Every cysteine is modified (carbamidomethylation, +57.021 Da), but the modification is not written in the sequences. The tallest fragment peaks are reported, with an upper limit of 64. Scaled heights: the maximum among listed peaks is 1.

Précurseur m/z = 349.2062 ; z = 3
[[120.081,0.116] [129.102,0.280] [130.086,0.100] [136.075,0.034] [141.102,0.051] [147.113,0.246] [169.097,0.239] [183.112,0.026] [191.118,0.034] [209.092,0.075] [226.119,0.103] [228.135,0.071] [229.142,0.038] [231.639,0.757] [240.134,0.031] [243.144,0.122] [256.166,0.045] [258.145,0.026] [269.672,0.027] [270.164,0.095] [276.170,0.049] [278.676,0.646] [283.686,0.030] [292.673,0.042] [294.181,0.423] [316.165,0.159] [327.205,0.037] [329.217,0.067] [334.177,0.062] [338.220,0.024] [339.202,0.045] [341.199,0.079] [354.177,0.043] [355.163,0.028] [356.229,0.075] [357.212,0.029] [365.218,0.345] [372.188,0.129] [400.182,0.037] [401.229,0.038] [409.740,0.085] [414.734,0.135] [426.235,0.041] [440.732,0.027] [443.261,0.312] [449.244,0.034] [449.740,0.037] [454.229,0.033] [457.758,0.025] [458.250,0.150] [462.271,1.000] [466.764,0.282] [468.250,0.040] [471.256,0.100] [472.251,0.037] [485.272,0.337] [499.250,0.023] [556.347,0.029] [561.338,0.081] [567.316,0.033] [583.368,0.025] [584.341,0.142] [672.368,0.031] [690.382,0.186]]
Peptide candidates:
  INKEVPAFK, probability 99%
Calculated monoisotopic mass: 1044.5968 Da
Precursor error: -0.0 ppm
Matched intensity: 75%
Cleavages seen: 8 of 8
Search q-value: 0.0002
Order not fixed by the main ion series: none
Peaks accounted for:
mz,ion
120.081,imm. F
129.102,y1-18
130.086,y1-17
141.102,int. PA-28
147.113,y1
169.097,int. PA
183.112,y3^2
228.135,b2
231.639,y4^2
240.134,int. KE-18
243.144,int. NK
258.145,int. KE
276.170,y2-18
292.673,b5^2
294.181,y2
316.165,int. PAF
338.220,b3-18
339.202,b3-17
341.199,b6^2
354.177,int. NKE-18
356.229,b3
357.212,int. KEV
365.218,y3
372.188,int. NKE
401.229,y7-17^2
409.740,y7^2
457.758,y8-18^2
458.250,y8-17^2
462.271,y4
466.764,y8^2
468.250,b4-17
471.256,int. NKEV
485.272,b4
556.347,a5
561.338,y5
567.316,b5-17
584.341,b5
672.368,y6-18
690.382,y6

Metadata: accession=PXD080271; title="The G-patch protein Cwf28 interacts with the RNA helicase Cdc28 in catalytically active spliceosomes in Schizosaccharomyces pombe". The biological material was derived from Schizosaccharomyces pombe. Peptides were produced with trypsin as the protease. Instrument: LTQ Orbitrap Elite (fragmentation by HCD).